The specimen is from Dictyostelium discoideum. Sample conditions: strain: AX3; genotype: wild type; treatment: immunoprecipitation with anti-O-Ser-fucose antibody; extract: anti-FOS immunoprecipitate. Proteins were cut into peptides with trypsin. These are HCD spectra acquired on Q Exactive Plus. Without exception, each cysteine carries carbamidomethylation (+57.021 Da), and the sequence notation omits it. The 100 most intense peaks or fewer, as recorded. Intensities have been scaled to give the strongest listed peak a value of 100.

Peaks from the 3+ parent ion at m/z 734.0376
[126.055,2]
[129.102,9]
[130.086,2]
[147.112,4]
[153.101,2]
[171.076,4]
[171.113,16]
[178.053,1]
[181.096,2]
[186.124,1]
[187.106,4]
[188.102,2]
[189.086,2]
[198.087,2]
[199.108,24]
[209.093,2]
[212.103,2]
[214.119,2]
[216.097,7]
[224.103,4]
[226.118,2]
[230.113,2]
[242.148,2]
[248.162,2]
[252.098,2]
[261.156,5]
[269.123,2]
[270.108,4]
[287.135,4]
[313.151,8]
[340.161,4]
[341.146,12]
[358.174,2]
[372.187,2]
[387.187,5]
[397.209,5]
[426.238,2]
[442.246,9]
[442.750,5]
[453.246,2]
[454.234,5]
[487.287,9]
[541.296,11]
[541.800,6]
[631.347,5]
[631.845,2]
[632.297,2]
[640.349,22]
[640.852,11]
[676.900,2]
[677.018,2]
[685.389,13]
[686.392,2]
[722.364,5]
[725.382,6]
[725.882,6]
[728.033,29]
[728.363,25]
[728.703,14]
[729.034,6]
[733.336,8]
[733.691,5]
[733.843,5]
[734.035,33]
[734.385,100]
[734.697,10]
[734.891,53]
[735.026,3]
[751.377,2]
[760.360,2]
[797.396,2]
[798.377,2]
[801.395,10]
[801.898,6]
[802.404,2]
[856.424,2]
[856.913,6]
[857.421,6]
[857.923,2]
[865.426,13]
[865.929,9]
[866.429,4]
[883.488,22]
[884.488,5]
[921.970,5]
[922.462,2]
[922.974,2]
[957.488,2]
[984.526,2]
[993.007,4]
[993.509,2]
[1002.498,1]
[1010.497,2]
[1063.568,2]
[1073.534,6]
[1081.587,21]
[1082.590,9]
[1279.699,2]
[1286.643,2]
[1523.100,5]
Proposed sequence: QSAAIQTDVNVANKQNQENK
Assignment confidence: 0.99
PTMs: none | Theoretical neutral mass: 2199.0880 Da | Error: +1.4 ppm | Share of listed intensity explained: 36% | Bond coverage: 12 of 19 | Protein's organism: Dictyostelium discoideum
Fragment matches: 734.035 -> precursor^3+, 728.033 -> precursor-H2O^3+, 728.363 -> precursor-H2O^3+ iso1, 728.703 -> precursor-H2O^3+ iso2, 865.426 -> y15^2+, 341.146 -> b4-NH3, 801.395 -> y14^2+, 129.102 -> y1-H2O, 865.929 -> y15^2+ iso1, 216.097 -> b2, 729.034 -> precursor-H2O^3+ iso3, 1073.534 -> y9, 857.421 -> y15-NH3^2+ iso1, 856.913 -> y15-NH3^2+, 801.898 -> y14^2+ iso1, 454.234 -> b5-NH3, 261.156 -> y2, 921.970 -> y16^2+, 270.108 -> b3-NH3, 866.429 -> y15^2+ iso2, 340.161 -> b4-H2O, 147.112 -> y1, 993.007 -> y18^2+, 287.135 -> b3, 993.509 -> y18^2+ iso1, 198.087 -> b2-H2O, 230.113 -> int(SAA), 802.404 -> y14^2+ iso2, 856.424 -> y15-H2O^2+, 269.123 -> b3-H2O, 957.488 -> y17^2+, 358.174 -> b4, 212.103 -> int(SAA-H2O), 453.246 -> b5-H2O, 372.187 -> y3-H2O, 1286.643 -> y11, 857.923 -> y15-NH3^2+ iso2, 760.360 -> y6, 130.086 -> y1-NH3, 632.297 -> y5, 188.102 -> a2, 1010.497 -> b10-H2O, 1002.498 -> y8
Further peaks fit a co-eluting peptide: STPTPTPTPTPAATK (2+), giving 189.086 -> b2, 248.162 -> y2, 387.187 -> b4, 487.287 -> y5, 685.389 -> y7, 883.488 -> y9, 1081.587 -> y11